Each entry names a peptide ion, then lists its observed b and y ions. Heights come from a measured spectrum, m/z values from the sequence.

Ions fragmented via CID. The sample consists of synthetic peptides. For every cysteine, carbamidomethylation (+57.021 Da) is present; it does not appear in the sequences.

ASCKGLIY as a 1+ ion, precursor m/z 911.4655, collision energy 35
319.107 20 b3
447.202 30 b4
504.223 30 b5
593.366 40 y5
617.308 280 b6
730.392 999 b7
753.396 40 y6

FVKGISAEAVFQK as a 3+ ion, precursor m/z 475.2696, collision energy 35
147.113 30 y1
247.144 140 b2
261.158 90 y4^2+
273.176 20 b5^2+
275.171 80 y2
296.676 190 y5^2+
316.692 60 b6^2+
352.211 370 b7^2+
361.198 170 y6^2+
375.239 90 b3
396.716 240 y7^2+
416.732 799 b8^2+
422.240 999 y3
432.261 100 b4
440.232 150 y8^2+
452.250 589 b9^2+
501.785 380 b10^2+
521.308 769 y4
525.285 20 y10^2+
545.345 230 b5
575.319 220 b11^2+
589.332 300 y11^2+
592.345 859 y5
632.377 190 b6
638.867 40 y12^2+
639.348 390 b12^2+
703.414 340 b7
721.388 320 y6
792.425 50 y7
832.456 170 b8
903.493 170 b9
1002.562 20 b10

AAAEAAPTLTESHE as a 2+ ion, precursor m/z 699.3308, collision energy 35
214.119 10 b3
285.119 20 y2
343.161 70 b4
372.151 10 y3
414.198 120 b5
457.217 50 y8^2+
485.235 350 b6
501.194 30 y4
592.775 20 y11^2+
602.242 80 y5
625.804 20 b13^2+
628.294 130 y12^2+
663.812 20 y13^2+
715.326 20 y6
796.420 50 b9
816.373 20 y7
897.468 20 b10
913.426 999 y8
984.463 310 y9
1055.500 150 y10
1184.543 20 y11